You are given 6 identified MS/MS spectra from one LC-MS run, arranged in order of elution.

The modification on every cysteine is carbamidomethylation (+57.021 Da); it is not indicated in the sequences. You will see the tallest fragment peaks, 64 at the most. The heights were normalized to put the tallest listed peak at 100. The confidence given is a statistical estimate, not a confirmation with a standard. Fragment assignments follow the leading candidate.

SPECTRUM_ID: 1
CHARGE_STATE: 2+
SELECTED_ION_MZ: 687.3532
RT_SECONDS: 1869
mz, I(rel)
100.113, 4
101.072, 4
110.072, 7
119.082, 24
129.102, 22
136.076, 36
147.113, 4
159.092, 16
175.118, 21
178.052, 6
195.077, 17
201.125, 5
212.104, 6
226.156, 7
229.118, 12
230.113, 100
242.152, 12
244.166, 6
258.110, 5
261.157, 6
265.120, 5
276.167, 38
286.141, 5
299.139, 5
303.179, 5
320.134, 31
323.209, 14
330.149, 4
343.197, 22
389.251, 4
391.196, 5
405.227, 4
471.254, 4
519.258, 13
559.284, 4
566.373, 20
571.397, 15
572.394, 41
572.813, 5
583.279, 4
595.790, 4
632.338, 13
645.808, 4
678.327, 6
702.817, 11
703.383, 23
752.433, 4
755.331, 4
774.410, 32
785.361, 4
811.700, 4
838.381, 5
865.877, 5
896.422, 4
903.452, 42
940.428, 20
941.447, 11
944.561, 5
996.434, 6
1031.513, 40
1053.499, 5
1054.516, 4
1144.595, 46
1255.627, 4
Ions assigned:
y_1 175.12
y_2 276.17
y_3 391.20
y_5 632.34
y_7 774.41
y_8 903.45
y_9 1031.51
y_10 1144.60
b_2 230.11
b_3 343.20
b_4 471.25
y_11-NH3 1255.63
b_2-H2O 212.10
internal-QL 242.15
internal-QE 258.11
Imm-Q 101.07
Call: TQLQEAALQDTR
Est. probability: 0.99
Next best: none found

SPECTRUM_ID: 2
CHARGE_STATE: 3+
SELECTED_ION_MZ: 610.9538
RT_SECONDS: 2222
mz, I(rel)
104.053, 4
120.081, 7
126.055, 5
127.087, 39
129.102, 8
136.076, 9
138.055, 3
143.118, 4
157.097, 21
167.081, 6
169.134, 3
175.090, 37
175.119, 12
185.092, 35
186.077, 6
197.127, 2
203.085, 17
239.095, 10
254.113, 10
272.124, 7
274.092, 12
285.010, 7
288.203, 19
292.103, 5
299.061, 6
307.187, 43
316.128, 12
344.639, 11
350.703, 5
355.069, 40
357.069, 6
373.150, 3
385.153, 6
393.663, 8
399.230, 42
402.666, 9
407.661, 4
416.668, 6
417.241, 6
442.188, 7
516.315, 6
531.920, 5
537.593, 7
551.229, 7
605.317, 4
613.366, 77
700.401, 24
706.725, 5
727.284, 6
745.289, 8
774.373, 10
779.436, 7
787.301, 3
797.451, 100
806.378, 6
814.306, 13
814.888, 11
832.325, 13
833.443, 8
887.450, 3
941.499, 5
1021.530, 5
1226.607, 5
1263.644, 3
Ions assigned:
y_1 175.12
y_2 288.20
y_3 417.24
y_4 516.32
y_5 613.37
y_5 2+ 307.19
y_6 700.40
y_6 2+ 350.70
y_7 797.45
y_7 2+ 399.23
y_9 941.50
y_14 1226.61
y_18 2+ 814.89
b_2 203.09
y_7-H2O 779.44
y_18-NH3 2+ 806.38
a_2 175.09
internal-PS-CO 157.10
internal-PS-H2O 167.08
internal-PV-CO 169.13
internal-PS 185.09
internal-PV 197.13
internal-PSS-H2O 254.11
internal-PSS 272.12
Imm-M 104.05
Call: AMPSSMGGGGGGSPSPVELR
Est. probability: 0.99
Next best: none found

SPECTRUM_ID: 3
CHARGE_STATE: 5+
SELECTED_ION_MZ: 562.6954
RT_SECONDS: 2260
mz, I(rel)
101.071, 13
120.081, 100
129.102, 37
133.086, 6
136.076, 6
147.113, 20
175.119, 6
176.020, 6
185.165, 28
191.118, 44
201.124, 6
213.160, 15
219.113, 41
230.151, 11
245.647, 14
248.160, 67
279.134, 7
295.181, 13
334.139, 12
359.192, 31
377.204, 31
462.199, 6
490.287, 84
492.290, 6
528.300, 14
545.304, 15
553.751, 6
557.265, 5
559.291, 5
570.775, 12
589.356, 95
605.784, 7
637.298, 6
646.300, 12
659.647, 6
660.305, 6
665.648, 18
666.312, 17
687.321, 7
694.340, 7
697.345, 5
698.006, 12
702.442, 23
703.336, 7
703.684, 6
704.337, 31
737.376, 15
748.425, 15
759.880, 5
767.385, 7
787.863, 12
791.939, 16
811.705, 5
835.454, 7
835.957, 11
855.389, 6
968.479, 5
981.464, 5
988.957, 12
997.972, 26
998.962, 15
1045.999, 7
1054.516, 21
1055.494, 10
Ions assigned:
y_1 147.11
y_2 248.16
y_3 377.20
y_4 490.29
y_4 2+ 245.65
y_5 589.36
y_5 2+ 295.18
y_6 702.44
y_13 2+ 748.43
y_14 2+ 791.94
y_14 3+ 528.30
y_15 2+ 835.45
b_2 219.11
b_3 334.14
b_4 462.20
b_6 704.34
b_10 2+ 570.78
b_18 2+ 997.97
b_18 3+ 665.65
b_19 2+ 1054.52
b_19 3+ 703.34
y_1-H2O 129.10
y_2-H2O 230.15
y_3-H2O 359.19
b_11-NH3 2+ 605.78
b_18-H2O 2+ 988.96
b_19-NH3 2+ 1046.00
a_2 191.12
p-NH3 5+ 559.29
internal-LV-CO 185.17
internal-SL 201.12
internal-LV 213.16
Imm-Q 101.07
Imm-F 120.08
y_15 2+ 13C 835.96
Call: FADQKNPPNQSSNERPPSLLVIETK
Est. probability: 0.99
Next best: none found

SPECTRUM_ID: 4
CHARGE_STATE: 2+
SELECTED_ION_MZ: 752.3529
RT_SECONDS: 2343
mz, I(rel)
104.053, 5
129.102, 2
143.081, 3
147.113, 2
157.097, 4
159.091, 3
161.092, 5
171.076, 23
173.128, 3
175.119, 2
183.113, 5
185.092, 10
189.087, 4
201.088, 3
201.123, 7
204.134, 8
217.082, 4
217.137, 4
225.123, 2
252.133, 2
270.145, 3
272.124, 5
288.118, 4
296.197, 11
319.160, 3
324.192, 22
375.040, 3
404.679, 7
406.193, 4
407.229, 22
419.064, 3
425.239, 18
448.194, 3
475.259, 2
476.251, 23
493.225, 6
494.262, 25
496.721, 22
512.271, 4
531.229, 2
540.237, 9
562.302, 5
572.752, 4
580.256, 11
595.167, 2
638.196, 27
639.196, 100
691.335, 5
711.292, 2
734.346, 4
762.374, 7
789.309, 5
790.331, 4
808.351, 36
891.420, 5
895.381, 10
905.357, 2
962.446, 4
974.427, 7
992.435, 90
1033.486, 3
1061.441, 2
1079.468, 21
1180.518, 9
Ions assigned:
y_1 147.11
y_2 204.13
y_3 319.16
y_4 406.19
y_5 493.23
y_6 580.26
y_7 711.29
y_8 808.35
y_8 2+ 404.68
y_9 895.38
y_9 2+ 448.19
y_10 992.44
y_10 2+ 496.72
y_11 1079.47
y_11 2+ 540.24
y_12 1180.52
b_2 225.12
b_3 324.19
b_4 425.24
b_5 512.27
y_1-H2O 129.10
y_10-H2O 974.43
y_11-H2O 2+ 531.23
b_4-H2O 407.23
b_5-H2O 494.26
a_3 296.20
internal-SP-CO 157.10
internal-TS-CO 161.09
internal-TS-H2O 171.08
internal-VT-CO 173.13
internal-VT-H2O 183.11
internal-SP 185.09
internal-TS 189.09
internal-VT 201.12
internal-SPS 272.12
Imm-M 104.05
Call: (-17.03)-QLVTSPSPMSSSDGK
Est. probability: 0.99
Next best: none found

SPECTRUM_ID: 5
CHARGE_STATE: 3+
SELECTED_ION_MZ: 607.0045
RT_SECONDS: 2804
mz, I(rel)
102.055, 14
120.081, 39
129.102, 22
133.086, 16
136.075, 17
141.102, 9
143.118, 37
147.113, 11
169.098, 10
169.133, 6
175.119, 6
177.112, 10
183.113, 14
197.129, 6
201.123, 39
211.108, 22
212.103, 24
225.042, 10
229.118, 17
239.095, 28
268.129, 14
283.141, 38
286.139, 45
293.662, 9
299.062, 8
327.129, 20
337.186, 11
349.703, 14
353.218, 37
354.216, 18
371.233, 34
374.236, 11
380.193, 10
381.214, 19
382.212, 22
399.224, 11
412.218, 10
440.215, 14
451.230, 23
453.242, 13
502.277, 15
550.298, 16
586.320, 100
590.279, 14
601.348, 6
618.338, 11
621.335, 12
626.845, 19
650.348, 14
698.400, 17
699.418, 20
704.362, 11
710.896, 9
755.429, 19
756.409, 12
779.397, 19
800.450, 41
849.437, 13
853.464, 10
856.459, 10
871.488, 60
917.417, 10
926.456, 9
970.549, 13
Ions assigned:
y_1 147.11
y_3 374.24
y_5 586.32
y_5 2+ 293.66
y_7 800.45
y_8 871.49
y_9 970.55
y_12 2+ 626.85
y_14 2+ 710.90
b_2 229.12
b_3 286.14
b_4 399.22
b_9 849.44
y_1-H2O 129.10
y_12-NH3 2+ 618.34
b_2-H2O 211.11
b_3-H2O 268.13
b_4-H2O 381.21
a_1 102.06
a_2 201.12
internal-PA-CO 141.10
internal-PA 169.10
internal-PN 212.10
internal-APN 283.14
internal-PDN 327.13
internal-PAPN 380.19
internal-LPDN 440.22
internal-PAPNA 451.23
internal-PNAVA 453.24
internal-PAPNAV 550.30
Call: EVGIPAPNAVATLPDNIK
Est. probability: 0.99
Next best: none found

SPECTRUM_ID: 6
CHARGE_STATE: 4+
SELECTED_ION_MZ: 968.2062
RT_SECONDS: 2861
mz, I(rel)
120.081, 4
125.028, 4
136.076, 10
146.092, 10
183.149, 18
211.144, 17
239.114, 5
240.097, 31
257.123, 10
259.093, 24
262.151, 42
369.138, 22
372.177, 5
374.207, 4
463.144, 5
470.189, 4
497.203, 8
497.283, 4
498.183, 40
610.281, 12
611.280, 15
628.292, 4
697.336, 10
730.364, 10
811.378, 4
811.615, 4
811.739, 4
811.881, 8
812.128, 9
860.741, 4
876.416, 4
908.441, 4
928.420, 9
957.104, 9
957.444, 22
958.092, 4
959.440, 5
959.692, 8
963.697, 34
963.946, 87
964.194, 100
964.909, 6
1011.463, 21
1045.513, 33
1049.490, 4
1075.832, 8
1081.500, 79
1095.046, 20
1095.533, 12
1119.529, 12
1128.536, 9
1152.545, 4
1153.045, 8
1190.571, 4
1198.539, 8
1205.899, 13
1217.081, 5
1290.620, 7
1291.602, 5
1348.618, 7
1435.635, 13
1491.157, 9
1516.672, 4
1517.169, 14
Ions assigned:
y_2 262.15
y_17 2+ 1045.51
y_17 3+ 697.34
y_18 2+ 1095.05
y_18 3+ 730.36
y_19 2+ 1152.55
y_20 2+ 1217.08
y_21 2+ 1290.62
y_21 3+ 860.74
y_24 3+ 957.10
y_25 2+ 1516.67
y_25 3+ 1011.46
y_27 3+ 1081.50
b_2 257.12
b_5 628.29
b_2-H2O 239.11
b_2-NH3 240.10
b_3-NH3 369.14
b_4-H2O 497.20
b_4-NH3 498.18
b_5-H2O 610.28
b_25-NH3 2+ 1491.16
p-H2O 4+ 963.70
p-NH3 4+ 963.95
internal-LP-CO 183.15
internal-LP 211.14
internal-EE 259.09
internal-EEL 372.18
internal-PIY 374.21
Imm-F 120.08
Imm-Y 136.08
y_24 3+ 13C 957.44
p-NH3 4+ 13C 964.19
y_19 2+ 13C 1153.05
y_25 2+ 13C 1517.17
Call: QQEELPIYSSDFEDVPNKSWQQTTFQNRPDSR
Est. probability: 0.90
Next best: none found

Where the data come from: The sample was sourced from Homo sapiens. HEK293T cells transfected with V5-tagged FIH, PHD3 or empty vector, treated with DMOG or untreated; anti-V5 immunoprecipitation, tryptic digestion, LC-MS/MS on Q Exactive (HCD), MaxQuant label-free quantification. Conditions of this sample: strain: HEK293T; medium: DMEM with 10% fetal calf serum and 2 mM glutamine; method: Q Exactive, HCD, label-free. The digestion used trypsin. MS/MS fragmentation: HCD.